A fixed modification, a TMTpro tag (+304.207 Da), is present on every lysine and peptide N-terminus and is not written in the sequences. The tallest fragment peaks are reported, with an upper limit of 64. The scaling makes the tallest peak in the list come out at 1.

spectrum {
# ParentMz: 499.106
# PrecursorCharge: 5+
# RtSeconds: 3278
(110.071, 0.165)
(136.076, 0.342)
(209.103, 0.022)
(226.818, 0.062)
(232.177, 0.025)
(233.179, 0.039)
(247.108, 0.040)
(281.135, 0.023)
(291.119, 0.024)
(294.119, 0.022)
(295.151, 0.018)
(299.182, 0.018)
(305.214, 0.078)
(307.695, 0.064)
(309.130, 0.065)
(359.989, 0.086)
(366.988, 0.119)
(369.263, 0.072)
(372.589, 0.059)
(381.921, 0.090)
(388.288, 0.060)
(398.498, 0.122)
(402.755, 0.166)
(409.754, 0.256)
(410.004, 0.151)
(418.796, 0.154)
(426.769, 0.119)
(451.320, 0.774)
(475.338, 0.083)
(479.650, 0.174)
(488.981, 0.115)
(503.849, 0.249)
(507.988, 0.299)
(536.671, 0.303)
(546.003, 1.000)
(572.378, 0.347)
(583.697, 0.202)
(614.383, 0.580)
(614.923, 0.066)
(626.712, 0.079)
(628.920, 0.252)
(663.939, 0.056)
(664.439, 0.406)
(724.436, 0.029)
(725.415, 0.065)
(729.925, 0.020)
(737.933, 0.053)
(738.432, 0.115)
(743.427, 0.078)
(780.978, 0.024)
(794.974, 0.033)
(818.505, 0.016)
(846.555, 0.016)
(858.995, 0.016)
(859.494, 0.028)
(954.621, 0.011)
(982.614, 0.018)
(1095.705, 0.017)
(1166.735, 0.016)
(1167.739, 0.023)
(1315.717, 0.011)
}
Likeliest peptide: KVIGHLAHGNLEYK 0.99
Mods: only the fixed ones | Molecular formula: C96[13C]21H190N24[15N]6O28 | Bond coverage: 13 of 13 | Neutral mass: 2490.494 Da
Explained peaks: b10+++ = 546.003, y1 = 451.320, y2 = 614.383, b7++ = 664.439, b5++ = 572.378, Y immonium = 136.076, b9+++ = 507.988, b6++ = 628.920, b4++ = 503.849, b11+++ = 583.697, H immonium = 110.071, b2++ = 418.796, b8+++ = 488.981, b5+++ = 381.921, b3++ = 475.338, b12+++ = 626.712, y3 = 743.427, cleaved tag = 305.214, b1++ = 369.263, y3-H2O = 725.415, int. HGN = 309.130, y2++ = 307.695, int. AH = 209.103, y2-NH3++ = 299.182, b10++ = 818.505

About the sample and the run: Proteins were subjected to digestion with trypsin. Spectrometer: Orbitrap Fusion Lumos.